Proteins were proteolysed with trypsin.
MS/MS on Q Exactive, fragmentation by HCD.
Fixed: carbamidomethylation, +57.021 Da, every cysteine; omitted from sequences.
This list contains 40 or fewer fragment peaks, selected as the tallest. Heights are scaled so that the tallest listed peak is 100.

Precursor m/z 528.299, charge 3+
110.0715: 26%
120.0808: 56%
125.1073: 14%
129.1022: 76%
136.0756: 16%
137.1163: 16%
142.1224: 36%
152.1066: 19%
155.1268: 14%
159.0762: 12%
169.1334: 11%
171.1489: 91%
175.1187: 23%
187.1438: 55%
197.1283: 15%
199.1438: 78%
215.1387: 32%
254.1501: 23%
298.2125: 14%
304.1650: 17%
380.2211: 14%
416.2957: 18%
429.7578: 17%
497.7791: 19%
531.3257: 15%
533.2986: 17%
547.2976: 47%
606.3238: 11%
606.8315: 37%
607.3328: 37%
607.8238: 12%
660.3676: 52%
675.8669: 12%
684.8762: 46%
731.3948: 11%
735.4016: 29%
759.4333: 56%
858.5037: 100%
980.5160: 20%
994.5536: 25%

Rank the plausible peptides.
LTGVFAPR[Label:13C(6)15N(4)]PSTGPHK[Label:13C(6)15N(2)] [high, 99%]

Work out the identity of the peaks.
120.0808 [F immonium]; 187.1438 [a2+]; 684.8762 [y13++]; 607.3328 [y11++ isotope]; 606.8315 [y11++]; 215.1387 [b2+]; 735.4016 [y14++]; 110.0715 [H immonium]; 994.5536 [y9+]; 254.1501 [b3-H2O+]; 497.7791 [y9++]; 304.1650 [internal GVF]; 533.2986 [y10++]; 137.1163 [y1-H2O+]; 197.1283 [b2-H2O+]; 155.1268 [y1+]; 675.8669 [y13-H2O++]; 731.3948 [y7+]; 606.3238 [internal PR[Label:13C(6)15N(4)]PSTG]

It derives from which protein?
Small ribosomal subunit protein eS4, X isoform (RPS4X, P62701), residues 23 to 37 (other genes whose proteins hold it: 2).

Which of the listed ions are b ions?
b2.